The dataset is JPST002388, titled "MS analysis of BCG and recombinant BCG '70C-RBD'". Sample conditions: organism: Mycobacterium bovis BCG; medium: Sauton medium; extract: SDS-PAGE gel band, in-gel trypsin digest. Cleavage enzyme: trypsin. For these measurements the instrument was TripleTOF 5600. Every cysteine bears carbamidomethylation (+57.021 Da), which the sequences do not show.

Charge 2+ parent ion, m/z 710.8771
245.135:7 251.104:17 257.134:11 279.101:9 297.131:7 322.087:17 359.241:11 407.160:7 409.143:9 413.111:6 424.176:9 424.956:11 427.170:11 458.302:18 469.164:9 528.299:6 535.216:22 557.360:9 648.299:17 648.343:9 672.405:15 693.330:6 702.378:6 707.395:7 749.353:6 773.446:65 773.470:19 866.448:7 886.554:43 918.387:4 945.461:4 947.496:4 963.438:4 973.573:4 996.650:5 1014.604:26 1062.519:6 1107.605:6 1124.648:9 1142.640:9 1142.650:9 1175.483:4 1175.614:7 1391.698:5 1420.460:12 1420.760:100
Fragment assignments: 359.241 [y3+ +IAR] | 458.302 [y4+ +V] | 672.405 [y6+ +DV] | 773.446 [y7+ +T] | 1014.604 [y9+ +QI] | 1142.650 [y10+ +Q] | 279.101 [b2+ +DY] | 407.160 [b3+ +Q] | 535.216 [b4+ +Q] | 648.299 [b5+ +I] | 749.353 [b6+ +T] | 963.438 [b8+ +DV] | 1062.519 [b9+ +V] | 1175.614 [b10+ +I] | 1124.648 [y10-H2O+] | 251.104 [a2+]
Possible sequences:
* DYQQITDVVIAR (very high, 99%)
Modifications: none; Error: +2.7 ppm; Bonds covered: 8 of 11; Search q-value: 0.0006